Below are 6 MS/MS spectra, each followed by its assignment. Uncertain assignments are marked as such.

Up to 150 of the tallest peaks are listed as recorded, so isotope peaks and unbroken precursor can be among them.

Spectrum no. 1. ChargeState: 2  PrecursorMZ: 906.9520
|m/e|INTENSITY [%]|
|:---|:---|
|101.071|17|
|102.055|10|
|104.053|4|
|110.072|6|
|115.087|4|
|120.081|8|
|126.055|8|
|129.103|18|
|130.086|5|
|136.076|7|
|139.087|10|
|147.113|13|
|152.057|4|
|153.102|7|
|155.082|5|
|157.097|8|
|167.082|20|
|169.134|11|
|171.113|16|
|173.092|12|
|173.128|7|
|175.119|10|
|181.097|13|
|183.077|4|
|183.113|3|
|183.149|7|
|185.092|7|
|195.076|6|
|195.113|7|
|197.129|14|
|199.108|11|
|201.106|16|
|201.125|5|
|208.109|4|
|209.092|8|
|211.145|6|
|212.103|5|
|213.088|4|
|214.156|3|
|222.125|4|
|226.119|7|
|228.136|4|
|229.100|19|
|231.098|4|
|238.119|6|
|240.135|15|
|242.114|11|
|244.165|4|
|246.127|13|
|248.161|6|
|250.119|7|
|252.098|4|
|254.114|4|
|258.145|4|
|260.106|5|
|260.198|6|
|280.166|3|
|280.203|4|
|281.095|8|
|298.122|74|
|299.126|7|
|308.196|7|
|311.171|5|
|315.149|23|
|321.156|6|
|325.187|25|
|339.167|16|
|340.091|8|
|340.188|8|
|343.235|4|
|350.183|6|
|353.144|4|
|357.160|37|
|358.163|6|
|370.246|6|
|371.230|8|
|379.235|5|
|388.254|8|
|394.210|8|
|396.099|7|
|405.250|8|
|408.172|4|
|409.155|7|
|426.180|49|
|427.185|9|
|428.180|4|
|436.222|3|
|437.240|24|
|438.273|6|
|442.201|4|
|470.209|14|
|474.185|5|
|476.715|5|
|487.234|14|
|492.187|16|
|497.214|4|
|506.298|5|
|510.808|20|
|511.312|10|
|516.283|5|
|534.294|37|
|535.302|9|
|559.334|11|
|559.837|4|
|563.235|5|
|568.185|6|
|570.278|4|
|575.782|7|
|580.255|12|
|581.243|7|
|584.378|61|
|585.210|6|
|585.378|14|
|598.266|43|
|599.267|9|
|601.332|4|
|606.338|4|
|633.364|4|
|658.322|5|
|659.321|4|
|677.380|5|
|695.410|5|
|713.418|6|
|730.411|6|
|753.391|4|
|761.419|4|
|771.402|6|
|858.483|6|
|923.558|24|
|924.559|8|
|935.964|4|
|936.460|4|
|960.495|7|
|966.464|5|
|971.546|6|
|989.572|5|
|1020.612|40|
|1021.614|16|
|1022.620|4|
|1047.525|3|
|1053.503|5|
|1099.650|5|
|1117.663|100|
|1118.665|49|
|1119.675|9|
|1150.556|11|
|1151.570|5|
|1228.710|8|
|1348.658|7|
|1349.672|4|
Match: TAS[Phospho]PMQPPPLEPVQLK
Estimated confidence: 0.98
Competing matches: none found
Source protein: Oxidation resistance protein 1 (oxr1, Q7S4P1); Order not fixed by the main ion series: T1-A2, P4-M5, P9-L10, P12-V13
Peak assignments: 147.113 = y1; 260.198 = y2; 388.254 = y3; 584.378 = y5; 713.418 = y6; 923.558 = y8; 1020.612 = y9; 510.808 = y9^2; 1117.663 = y10; 559.334 = y10^2; 173.092 = b2; 340.091 = b3; 568.185 = b5; 129.103 = y1-H2O; 130.086 = y1-NH3; 370.246 = y3-H2O; 371.230 = y3-NH3; 695.410 = y6-H2O; 1099.650 = y10-H2O; 155.082 = b2-H2O; 242.114 = b3-H3PO4; 339.167 = b4-H3PO4; 470.209 = b5-H3PO4; 598.266 = b6-H3PO4; 308.196 = internal-PPL; 325.187 = internal-PVQ; 340.188 = internal-PLE; 357.160 = internal-PMQ; 396.099 = internal-S[Phospho]PM; 405.250 = internal-PPPL; 437.240 = internal-PPLE; 438.273 = internal-PVQL; 534.294 = internal-PPPLE; 633.364 = internal-PPLEPV; 101.071 = Imm-Q; 102.055 = Imm-E; 104.053 = Imm-M; 358.163 = internal-PMQ+i; 511.312 = y9^2+i; 535.302 = internal-PPPLE+i; 559.837 = y10^2+i; 585.378 = y5+i; 599.267 = b6-H3PO4+i; 924.559 = y8+i; 1021.614 = y9+i; 1022.620 = y9+2i; 1118.665 = y10+i; 1119.675 = y10+2i

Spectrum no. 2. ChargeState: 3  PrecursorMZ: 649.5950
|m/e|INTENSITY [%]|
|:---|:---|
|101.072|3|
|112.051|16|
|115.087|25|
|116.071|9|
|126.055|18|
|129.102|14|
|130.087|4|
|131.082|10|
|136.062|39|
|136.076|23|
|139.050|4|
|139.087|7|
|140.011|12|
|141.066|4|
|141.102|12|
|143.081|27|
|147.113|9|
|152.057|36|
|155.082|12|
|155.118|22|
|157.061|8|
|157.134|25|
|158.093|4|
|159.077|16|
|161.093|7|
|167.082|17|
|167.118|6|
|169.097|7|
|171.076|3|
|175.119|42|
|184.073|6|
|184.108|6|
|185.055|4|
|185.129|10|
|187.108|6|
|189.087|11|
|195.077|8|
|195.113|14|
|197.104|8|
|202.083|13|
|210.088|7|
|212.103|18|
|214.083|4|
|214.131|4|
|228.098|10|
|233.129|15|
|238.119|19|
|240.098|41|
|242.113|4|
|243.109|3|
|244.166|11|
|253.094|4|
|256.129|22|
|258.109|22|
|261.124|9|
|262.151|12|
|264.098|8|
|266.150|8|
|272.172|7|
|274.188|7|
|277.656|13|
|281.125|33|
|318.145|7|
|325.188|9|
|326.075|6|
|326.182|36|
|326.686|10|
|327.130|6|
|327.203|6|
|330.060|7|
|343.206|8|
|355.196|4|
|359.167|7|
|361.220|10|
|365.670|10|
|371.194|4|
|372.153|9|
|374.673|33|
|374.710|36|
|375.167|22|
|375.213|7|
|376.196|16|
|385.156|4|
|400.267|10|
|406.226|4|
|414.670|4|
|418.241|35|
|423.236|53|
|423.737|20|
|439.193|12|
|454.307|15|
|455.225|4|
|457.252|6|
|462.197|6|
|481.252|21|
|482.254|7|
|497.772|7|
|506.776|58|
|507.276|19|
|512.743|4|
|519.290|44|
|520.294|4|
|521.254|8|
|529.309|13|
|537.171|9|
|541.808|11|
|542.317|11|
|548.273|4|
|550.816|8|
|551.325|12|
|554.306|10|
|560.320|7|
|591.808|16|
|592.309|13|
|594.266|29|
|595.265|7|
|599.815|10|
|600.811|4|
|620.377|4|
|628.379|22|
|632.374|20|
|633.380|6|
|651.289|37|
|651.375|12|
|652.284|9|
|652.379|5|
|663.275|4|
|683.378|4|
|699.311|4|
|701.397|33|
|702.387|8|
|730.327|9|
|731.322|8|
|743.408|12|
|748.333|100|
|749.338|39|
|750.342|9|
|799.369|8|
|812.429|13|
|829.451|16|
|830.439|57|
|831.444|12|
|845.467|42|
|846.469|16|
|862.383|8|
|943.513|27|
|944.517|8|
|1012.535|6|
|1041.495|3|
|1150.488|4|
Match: SAS[Phospho]PNPYGGSSNPGSMNSR
Estimated confidence: 0.95
Competing matches: none found
Source protein: SH3 domain-containing protein (NCU10905, A7UWG5); Order not fixed by the main ion series: S1-A2, P4-N5, P6-Y7, G8-S11, S15-M16
Peak assignments: 175.119 = y1; 262.151 = y2; 376.196 = y3; 594.266 = y5; 651.289 = y6; 374.673 = y7^2; 862.383 = y8; 1150.488 = y12; 159.077 = b2; 326.075 = b3; 537.171 = b5; 158.093 = y1-NH3; 359.167 = y3-NH3; 730.327 = y7-H2O; 365.670 = y7-H2O^2; 141.066 = b2-H2O; 228.098 = b3-H3PO4; 439.193 = b5-H3PO4; 699.311 = b7-H3PO4; 131.082 = a2; 184.073 = internal-GGS-H2O; 202.083 = internal-GGS; 242.113 = internal-PGS; 318.145 = internal-PYG; 375.167 = internal-NPY; 462.197 = internal-PYGGS; 136.076 = Imm-Y; 595.265 = y5+i

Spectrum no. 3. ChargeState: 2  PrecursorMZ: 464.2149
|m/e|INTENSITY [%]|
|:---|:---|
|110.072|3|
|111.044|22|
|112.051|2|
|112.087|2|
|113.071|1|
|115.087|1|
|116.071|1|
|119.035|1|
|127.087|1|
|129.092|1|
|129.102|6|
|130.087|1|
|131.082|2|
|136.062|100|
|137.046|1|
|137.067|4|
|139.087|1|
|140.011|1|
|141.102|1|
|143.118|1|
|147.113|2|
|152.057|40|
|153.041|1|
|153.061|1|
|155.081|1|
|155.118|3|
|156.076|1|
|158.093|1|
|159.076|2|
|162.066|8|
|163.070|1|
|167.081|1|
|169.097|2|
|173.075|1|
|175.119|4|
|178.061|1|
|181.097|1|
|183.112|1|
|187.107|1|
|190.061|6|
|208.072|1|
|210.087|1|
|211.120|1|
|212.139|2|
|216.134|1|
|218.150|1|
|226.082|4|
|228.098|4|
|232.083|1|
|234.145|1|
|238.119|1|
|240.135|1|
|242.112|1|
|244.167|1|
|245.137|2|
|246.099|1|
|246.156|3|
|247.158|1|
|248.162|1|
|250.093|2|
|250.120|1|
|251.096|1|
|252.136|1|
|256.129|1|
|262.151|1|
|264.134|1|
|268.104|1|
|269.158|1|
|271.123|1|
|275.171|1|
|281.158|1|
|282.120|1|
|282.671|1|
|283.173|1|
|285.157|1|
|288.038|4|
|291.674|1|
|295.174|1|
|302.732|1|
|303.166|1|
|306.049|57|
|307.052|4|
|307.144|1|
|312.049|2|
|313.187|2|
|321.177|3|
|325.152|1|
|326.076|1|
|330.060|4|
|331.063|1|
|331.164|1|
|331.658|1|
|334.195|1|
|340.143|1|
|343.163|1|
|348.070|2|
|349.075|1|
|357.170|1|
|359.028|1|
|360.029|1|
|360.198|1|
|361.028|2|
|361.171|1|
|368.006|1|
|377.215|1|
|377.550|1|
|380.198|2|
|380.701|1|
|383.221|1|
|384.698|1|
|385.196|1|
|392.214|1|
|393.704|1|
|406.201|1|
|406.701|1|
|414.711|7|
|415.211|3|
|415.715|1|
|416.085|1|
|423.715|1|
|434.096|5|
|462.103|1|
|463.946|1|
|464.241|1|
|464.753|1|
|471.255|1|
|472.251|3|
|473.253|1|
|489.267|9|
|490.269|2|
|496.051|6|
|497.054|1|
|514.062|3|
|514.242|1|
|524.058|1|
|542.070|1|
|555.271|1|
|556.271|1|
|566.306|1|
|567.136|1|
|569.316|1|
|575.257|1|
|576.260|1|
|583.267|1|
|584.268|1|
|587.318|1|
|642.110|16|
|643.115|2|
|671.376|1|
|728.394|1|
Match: TGS[Phospho]IPASSK
Estimated confidence: 0.90
Competing matches: none found
Source protein: IDC1 protein (ham-5, V5IN79); Order not fixed by the main ion series: T1-G2
Peak assignments: 147.113 = y1; 234.145 = y2; 321.177 = y3; 392.214 = y4; 489.267 = y5; 245.137 = y5^2; 159.076 = b2; 326.076 = b3; 129.102 = y1-H2O; 130.087 = y1-NH3; 216.134 = y2-H2O; 303.166 = y3-H2O; 471.255 = y5-H2O; 671.376 = y7-H3PO4; 728.394 = y8-H3PO4; 228.098 = b3-H3PO4; 131.082 = a2; 490.269 = y5+i

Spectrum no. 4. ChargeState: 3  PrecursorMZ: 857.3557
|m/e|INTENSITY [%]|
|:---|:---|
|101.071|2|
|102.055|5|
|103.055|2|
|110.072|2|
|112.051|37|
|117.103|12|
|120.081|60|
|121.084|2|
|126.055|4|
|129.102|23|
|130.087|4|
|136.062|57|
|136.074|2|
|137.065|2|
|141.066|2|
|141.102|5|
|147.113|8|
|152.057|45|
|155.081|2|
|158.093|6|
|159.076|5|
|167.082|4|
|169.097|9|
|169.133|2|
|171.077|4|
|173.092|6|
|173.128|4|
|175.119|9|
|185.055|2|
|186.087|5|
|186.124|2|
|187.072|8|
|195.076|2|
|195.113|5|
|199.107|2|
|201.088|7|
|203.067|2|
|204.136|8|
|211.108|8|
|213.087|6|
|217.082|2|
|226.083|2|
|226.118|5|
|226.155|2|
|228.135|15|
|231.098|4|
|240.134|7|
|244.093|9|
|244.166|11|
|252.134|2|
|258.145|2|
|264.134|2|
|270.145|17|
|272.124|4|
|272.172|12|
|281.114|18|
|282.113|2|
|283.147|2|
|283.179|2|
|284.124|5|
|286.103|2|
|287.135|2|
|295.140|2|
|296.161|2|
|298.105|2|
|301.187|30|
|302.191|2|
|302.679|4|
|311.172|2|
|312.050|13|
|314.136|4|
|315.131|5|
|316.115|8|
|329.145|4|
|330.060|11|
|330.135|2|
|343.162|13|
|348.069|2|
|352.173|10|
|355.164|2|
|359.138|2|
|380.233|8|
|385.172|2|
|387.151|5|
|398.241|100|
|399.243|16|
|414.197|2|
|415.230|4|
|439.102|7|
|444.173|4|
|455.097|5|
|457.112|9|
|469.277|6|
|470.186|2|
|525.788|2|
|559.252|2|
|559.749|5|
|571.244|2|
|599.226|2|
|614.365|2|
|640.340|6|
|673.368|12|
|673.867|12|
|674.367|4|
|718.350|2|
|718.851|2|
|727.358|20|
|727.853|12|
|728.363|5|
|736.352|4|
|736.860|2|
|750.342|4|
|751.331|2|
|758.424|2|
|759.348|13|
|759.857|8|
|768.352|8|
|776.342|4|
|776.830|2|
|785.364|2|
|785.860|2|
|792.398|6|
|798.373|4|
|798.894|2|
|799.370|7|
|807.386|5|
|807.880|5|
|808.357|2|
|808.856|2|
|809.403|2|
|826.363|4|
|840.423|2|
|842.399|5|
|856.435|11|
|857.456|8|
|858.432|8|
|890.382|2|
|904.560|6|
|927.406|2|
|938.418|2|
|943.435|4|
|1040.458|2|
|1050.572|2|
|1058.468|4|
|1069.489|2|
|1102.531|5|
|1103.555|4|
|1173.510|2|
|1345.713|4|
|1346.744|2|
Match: VQDAEATETVS[Phospho]DADDTDSGNAPPGK
Estimated confidence: 0.45
Competing matches: VQDAEATET[Phospho]VSDADDTDSGNAPPGK (0.30); VQDAEAT[Phospho]ETVSDADDTDSGNAPPGK (0.20)
Positional isomers that this scan does not fully resolve.
Source protein: RNA polymerase II subunit A C-terminal domain phosphatase (NCU09300, V5IL65)
Peak assignments, taking the likeliest candidate: 147.113 = y1; 204.136 = y2; 301.187 = y3; 398.241 = y4; 469.277 = y5; 640.340 = y7; 842.399 = y9; 943.435 = y10; 1058.468 = y11; 1173.510 = y12; 228.135 = b2; 343.162 = b3; 414.197 = b4; 129.102 = y1-H2O; 130.087 = y1-NH3; 186.124 = y2-H2O; 283.179 = y3-H2O; 1040.458 = y11-H2O; 211.108 = b2-NH3; 826.363 = b8-H2O; 927.406 = b9-H2O; 252.134 = internal-PPG; 272.124 = internal-AEA; 298.105 = internal-DAE-H2O; 315.131 = internal-QDA; 316.115 = internal-DAE; 387.151 = internal-DAEA; 444.173 = internal-QDAE; 101.071 = Imm-Q; 102.055 = Imm-E; 302.191 = y3+i; 399.243 = y4+i

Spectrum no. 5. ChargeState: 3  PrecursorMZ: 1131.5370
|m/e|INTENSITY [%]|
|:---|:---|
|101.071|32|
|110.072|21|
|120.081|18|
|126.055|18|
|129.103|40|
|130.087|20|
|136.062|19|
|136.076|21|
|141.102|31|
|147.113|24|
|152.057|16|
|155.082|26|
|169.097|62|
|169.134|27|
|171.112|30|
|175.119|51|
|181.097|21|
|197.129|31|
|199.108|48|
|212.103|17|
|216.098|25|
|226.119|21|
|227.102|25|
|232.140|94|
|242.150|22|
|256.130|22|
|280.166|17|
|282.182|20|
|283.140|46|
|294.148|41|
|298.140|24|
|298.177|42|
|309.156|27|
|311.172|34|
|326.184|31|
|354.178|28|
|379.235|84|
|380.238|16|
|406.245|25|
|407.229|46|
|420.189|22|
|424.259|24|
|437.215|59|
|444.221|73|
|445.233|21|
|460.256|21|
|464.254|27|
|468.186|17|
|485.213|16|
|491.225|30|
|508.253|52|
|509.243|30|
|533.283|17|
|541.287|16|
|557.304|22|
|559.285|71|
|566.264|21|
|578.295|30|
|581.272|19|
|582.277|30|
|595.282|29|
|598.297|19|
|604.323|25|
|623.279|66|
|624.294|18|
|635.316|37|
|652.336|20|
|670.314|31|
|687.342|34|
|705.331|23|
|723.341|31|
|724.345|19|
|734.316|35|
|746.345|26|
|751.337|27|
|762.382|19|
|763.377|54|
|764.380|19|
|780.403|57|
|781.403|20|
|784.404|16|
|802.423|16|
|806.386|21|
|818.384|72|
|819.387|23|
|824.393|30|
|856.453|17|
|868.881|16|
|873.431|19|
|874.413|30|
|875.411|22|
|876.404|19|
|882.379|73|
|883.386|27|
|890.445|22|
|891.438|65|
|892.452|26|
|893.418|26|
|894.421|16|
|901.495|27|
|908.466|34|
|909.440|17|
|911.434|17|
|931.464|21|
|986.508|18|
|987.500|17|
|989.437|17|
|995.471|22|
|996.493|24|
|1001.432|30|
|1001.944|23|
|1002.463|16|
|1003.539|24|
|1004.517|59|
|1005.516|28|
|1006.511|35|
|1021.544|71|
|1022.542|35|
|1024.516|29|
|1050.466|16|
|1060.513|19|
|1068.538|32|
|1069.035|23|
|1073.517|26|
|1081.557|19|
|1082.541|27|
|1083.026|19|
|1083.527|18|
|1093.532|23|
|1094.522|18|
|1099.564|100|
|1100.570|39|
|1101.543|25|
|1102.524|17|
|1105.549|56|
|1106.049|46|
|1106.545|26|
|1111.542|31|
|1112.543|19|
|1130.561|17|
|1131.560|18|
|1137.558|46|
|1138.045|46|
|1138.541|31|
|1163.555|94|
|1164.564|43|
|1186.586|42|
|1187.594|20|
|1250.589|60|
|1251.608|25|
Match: QLS[Phospho]IGNGQQIPGPGQASQTSLSPAIMQGGSQM[Oxidation]K
Estimated confidence: 0.98
Competing matches: none found
Source protein: MAP kinase activator (NCU06593, Q7S9S2); Order not fixed by the main ion series: Q1-L2, S3-I10, P11-G12, P13-L21, P23-A24, S30-Q31
Peak assignments: 147.113 = y1; 294.148 = y2; 509.243 = y4; 566.264 = y5; 623.279 = y6; 751.337 = y7; 882.379 = y8; 995.471 = y9; 1163.555 = y11; 582.277 = y11^2; 1250.589 = y12; 1060.513 = y21^2; 1137.558 = y23^2; 242.150 = b2; 129.103 = y1-H2O; 130.087 = y1-NH3; 491.225 = y4-H2O; 559.285 = y6-CH4SO; 687.342 = y7-CH4SO; 734.316 = y7-NH3; 818.384 = y8-CH4SO; 931.464 = y9-CH4SO; 1099.564 = y11-CH4SO; 1186.586 = y12-CH4SO; 1105.549 = y23-CH4SO^2; 311.172 = b3-H3PO4; 424.259 = b4-H3PO4; 652.336 = b7-H3PO4; 780.403 = b8-H3PO4; 908.466 = b9-H3PO4; 1021.544 = b10-H3PO4; 101.071 = a1; 212.103 = internal-GPG; 256.130 = internal-SPA; 280.166 = internal-LSP-H2O; 282.182 = internal-PAI; 283.140 = internal-PGQ; 298.177 = internal-LSP; 309.156 = internal-PGPG; 354.178 = internal-PGQA; 437.215 = internal-PGPGQ; 508.253 = internal-PGPGQA; 781.403 = b8-H3PO4+i; 819.387 = y8-CH4SO+i; 883.386 = y8+i; 1022.542 = b10-H3PO4+i; 1100.570 = y11-CH4SO+i; 1106.049 = y23-CH4SO^2+i; 1106.545 = y23-CH4SO^2+2i; 1164.564 = y11+i; 1187.594 = y12-CH4SO+i

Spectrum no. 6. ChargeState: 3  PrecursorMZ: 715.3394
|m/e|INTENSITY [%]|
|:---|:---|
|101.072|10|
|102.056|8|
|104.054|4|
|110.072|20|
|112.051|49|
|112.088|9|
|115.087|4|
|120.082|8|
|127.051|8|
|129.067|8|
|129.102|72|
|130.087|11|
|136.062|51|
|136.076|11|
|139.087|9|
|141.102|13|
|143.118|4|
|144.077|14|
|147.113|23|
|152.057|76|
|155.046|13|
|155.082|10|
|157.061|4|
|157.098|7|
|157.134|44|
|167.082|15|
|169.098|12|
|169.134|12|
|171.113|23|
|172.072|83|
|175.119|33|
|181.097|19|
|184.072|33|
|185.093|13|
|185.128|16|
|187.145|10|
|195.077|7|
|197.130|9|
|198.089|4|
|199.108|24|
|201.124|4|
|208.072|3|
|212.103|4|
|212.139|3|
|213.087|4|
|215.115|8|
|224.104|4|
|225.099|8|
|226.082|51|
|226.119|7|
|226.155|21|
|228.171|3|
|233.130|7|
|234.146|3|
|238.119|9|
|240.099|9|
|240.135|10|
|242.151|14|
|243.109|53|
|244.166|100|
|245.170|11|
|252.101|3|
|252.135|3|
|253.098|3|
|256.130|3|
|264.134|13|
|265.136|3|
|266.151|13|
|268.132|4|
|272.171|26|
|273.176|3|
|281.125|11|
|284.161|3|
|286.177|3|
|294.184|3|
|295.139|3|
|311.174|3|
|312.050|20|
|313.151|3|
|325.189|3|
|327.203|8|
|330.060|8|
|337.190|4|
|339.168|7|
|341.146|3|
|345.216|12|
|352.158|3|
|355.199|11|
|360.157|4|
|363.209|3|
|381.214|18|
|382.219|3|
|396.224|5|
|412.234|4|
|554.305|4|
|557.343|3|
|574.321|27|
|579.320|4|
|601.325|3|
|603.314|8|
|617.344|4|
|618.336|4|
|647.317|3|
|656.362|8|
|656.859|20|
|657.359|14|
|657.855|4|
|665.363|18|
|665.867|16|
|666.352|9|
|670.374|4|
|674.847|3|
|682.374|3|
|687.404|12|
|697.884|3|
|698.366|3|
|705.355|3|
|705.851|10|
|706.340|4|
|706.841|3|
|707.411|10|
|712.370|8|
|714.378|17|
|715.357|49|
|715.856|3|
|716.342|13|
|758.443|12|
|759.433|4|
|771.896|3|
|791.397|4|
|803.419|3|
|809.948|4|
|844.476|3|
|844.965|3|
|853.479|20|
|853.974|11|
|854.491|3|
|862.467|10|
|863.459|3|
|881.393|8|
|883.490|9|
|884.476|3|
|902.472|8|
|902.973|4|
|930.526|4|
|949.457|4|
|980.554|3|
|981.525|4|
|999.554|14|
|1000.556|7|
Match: NGAPTIS[Phospho]PTKS[Phospho]ATALGATTPK
Estimated confidence: 0.70
Competing matches: NGAPT[Phospho]ISPTKS[Phospho]ATALGATTPK (0.10); NGAPTIS[Phospho]PT[Phospho]KSATALGATTPK (0.10); NGAPTIS[Phospho]PTKSAT[Phospho]ALGATTPK (0.05)
Positional isomers that this scan does not fully resolve.
Source protein: Glucan 1, 4-alpha-glucosidase (NCU03685, V5IM10)
Peak assignments, taking the likeliest candidate: 147.113 = y1; 244.166 = y2; 345.216 = y3; 574.321 = y6; 687.404 = y7; 758.443 = y8; 930.526 = y10; 712.370 = y14^2; 172.072 = b2; 243.109 = b3; 129.102 = y1-H2O; 130.087 = y1-NH3; 226.155 = y2-H2O; 327.203 = y3-H2O; 670.374 = y7-NH3; 999.554 = y11-H3PO4; 803.419 = y16-H3PO4^2; 902.472 = y18-H3PO4^2; 155.046 = b2-NH3; 225.099 = b3-H2O; 226.082 = b3-NH3; 144.077 = a2; 215.115 = a3; 226.119 = internal-GAP; 242.151 = internal-ALG; 286.177 = internal-TAL; 245.170 = y2+i; 902.973 = y18-H3PO4^2+i; 1000.556 = y11-H3PO4+i

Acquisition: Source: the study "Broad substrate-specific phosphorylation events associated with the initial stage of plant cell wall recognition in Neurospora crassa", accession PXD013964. Taxon: Neurospora crassa. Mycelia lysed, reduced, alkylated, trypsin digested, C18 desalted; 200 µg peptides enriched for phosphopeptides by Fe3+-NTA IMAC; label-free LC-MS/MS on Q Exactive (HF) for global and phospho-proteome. Enzymatic digestion was performed using trypsin.